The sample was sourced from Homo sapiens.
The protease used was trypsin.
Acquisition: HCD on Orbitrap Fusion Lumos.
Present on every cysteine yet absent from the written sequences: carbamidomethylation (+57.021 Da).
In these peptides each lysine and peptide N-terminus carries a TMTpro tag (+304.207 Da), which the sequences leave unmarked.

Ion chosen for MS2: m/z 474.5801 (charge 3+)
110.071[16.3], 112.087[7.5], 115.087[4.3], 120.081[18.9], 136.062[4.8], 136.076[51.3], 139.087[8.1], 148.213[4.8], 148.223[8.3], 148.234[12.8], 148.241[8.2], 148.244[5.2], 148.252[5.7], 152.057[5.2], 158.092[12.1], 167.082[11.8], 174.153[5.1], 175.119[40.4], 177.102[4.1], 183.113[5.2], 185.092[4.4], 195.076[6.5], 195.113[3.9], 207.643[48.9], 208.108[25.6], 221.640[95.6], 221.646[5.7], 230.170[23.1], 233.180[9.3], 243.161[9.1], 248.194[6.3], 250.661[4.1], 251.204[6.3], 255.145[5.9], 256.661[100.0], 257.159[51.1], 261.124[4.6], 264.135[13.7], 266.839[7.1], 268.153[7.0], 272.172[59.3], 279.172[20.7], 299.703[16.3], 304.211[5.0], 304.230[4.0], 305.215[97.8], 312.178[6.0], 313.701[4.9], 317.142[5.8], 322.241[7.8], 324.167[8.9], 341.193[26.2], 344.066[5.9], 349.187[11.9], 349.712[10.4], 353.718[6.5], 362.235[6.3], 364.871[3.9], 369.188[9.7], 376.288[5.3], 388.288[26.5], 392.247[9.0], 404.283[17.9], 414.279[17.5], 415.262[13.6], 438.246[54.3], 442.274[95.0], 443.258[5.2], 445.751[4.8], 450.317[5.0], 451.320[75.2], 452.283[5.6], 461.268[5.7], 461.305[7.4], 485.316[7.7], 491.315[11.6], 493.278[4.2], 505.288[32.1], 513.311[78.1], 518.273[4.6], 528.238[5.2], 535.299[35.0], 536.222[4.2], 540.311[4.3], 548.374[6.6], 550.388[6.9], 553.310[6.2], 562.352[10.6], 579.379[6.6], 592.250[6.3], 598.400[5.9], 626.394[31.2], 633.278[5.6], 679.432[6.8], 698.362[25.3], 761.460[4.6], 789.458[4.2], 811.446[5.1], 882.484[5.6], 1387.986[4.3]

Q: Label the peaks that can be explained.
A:
* 175.119 = y1
* 272.172 = y2
* 536.222 = y4
* 633.278 = y5
* 317.142 = y5++
* 442.274 = b1
* 221.640 = b1++
* 513.311 = b2
* 257.159 = b2++
* 626.394 = b3
* 313.701 = b3++
* 789.458 = b4
* 158.092 = y1-NH3
* 255.145 = y2-NH3
* 341.193 = y3-H3PO4
* 438.246 = y4-H3PO4
* 535.299 = y5-H3PO4
* 268.153 = y5-H3PO4++
* 698.362 = y6-H3PO4
* 811.446 = y7-H3PO4
* 882.484 = y8-H3PO4
* 414.279 = a1
* 485.316 = a2
* 598.400 = a3
* 761.460 = a4
* 195.113 = int(PP)
* 261.124 = int(YP)
* 110.071 = H immonium
* 112.087 = R-NH3 immonium
* 136.076 = Y immonium
* 305.215 = tag ion

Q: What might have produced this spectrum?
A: HALYPPS[Phospho]PR (0.99)

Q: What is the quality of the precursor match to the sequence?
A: Referenced to the computed m/z of 474.5802, the error is -0.3 ppm.

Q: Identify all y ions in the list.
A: y1, y2, y4 and y5.

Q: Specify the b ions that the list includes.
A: b1, b2, b3 and b4.